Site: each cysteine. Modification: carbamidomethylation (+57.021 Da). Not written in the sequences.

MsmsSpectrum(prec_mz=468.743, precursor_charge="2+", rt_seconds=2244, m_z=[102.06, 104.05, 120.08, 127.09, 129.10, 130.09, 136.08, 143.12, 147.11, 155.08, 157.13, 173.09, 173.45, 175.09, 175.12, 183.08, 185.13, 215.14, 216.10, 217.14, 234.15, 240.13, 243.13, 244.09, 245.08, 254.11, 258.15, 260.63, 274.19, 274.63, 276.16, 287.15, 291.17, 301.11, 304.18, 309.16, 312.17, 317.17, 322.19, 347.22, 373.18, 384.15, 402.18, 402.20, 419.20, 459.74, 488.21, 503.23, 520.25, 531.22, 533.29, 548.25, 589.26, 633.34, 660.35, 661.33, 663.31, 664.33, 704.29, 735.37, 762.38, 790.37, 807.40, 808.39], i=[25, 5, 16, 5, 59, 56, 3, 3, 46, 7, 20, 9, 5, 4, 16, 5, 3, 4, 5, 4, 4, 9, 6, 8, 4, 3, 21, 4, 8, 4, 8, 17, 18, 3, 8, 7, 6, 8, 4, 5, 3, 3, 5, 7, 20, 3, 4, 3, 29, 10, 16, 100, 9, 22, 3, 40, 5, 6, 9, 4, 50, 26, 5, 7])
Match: FRDELEK
Posterior probability: 98%
Also possible: nothing close
Modified residues: none; Monoisotopic mass: 935.4712 Da; Explained intensity: 69%; Backbone bonds with an ion: 5 of 6; Source protein: Oligoendopeptidase, M3 family (HMPREF0397_0887, D5RCF2); Residues: 100-106; Taxon: Fusobacterium nucleatum
Peak annotations:
ion	m/z
imm(E)	102.06
imm(F)	120.08
y1-H2O	129.10
y1-NH3	130.09
y1	147.11
int. EL-CO	215.14
int. EL	243.13
int. DE	245.08
y2-H2O	258.15
b4²⁺	274.63
y2	276.16
b2-NH3	287.15
b2	304.18
b3-NH3	402.18
b3	419.20
p-H2O²⁺	459.74
a4	520.25
b4-NH3	531.22
b4	548.25
a5	633.34
b5	661.33
a6	762.38
b6	790.37

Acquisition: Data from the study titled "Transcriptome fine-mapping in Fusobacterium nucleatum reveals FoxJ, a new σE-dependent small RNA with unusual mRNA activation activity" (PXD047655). Organism of origin: Fusobacterium nucleatum subsp. nucleatum ATCC 23726. Recorded for this sample: strain: ATCC 23726; material: cells; genome: NZ_CP028109.1. The enzyme used for digestion was trypsin. Instrument: Orbitrap Fusion; fragmentation: HCD.